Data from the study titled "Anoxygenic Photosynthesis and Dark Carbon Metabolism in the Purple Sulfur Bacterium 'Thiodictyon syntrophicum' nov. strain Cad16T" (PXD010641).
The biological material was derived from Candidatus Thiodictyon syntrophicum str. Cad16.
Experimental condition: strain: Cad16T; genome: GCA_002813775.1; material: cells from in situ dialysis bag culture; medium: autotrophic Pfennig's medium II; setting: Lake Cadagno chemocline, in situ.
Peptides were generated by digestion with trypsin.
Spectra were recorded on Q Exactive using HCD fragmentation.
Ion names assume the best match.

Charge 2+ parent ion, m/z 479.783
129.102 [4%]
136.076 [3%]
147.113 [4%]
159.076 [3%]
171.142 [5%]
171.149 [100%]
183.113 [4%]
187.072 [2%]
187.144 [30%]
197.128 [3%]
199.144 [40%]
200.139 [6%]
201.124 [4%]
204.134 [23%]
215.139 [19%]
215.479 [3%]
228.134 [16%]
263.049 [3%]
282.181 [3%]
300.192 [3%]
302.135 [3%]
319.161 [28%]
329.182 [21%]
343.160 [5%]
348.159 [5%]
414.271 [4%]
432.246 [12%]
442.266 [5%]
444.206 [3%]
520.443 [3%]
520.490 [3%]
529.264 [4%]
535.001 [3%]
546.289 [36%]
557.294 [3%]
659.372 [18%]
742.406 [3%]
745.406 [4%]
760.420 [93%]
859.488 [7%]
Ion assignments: 171.149 is a2 | 760.420 is y7 | 199.144 is b2 | 546.289 is y5 | 187.144 is int TL-CO | 319.161 is y3 | 204.134 is y2 | 329.182 is int TLN | 215.139 is int TL | 659.372 is y6 | 228.134 is int LN | 432.246 is y4 | 859.488 is y8 | 200.139 is int LN-CO | 442.266 is int TLNI | 343.160 is int NID | 129.102 is y1-H2O | 147.113 is y1 | 529.264 is y5-NH3 | 183.113 is int VT-H2O | 201.124 is int VT | 742.406 is y7-H2O | 197.128 is int TL-H2O | 302.135 is y3-NH3 | 282.181 is b3-H2O | 300.192 is b3
Leading candidate: VVTLNIDGK (99%)
Mods: none
Formula: C42H75N11O14
Theoretical neutral mass: 957.5495 Da
Intensity explained: 91%
Backbone bonds with an ion: 8 of 8
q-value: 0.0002
From protein: NADH-quinone oxidoreductase subunit G (THSYN_09515, A0A2K8U6K2)
Neutral mass: 957.551 Da
Order not shown by the fragments: none